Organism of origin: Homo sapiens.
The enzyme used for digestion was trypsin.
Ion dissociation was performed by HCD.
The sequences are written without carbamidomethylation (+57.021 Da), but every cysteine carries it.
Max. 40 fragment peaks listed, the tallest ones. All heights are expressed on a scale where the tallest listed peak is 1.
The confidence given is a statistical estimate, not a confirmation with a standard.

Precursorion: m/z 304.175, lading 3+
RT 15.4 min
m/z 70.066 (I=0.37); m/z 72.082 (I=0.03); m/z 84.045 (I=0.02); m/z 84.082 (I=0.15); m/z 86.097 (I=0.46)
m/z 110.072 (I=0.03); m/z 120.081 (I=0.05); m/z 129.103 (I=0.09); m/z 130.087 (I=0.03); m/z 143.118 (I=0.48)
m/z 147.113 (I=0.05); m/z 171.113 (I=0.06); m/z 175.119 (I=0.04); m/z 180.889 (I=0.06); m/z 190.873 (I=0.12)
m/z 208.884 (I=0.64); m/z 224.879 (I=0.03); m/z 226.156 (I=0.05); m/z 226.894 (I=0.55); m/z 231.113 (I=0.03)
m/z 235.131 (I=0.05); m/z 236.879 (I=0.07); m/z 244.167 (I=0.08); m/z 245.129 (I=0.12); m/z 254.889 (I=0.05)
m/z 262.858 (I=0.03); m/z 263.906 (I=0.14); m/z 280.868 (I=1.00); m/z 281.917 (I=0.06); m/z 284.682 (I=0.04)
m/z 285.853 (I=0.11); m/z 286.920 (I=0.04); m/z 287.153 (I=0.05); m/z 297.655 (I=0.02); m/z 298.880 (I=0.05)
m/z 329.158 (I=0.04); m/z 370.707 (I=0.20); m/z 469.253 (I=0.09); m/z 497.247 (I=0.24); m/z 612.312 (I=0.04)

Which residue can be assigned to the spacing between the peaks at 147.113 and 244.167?
The distance between the peaks is 97.054, which fits the residue mass of proline (P), 97.053.

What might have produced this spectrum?
GLGDRPAPK
Match confidence: 0.99
Competing matches: nothing close

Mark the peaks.
70.066 -> imm P, 84.082 -> imm K-NH3, 86.097 -> imm L/I, 129.103 -> y1-H2O, 130.087 -> y1-NH3, 143.118 -> a2, 147.113 -> y1, 171.113 -> b2, 226.156 -> y2-H2O, 244.167 -> y2, 284.682 -> y5^2+, 329.158 -> int GDR, 370.707 -> y7^2+

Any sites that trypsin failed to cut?
Count: 0.

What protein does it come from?
ATPase family AAA domain-containing protein 3A (ATAD3A, Q9NVI7), residues 36 to 44; it is shared, with other genes numbering 1.

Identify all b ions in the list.
b2.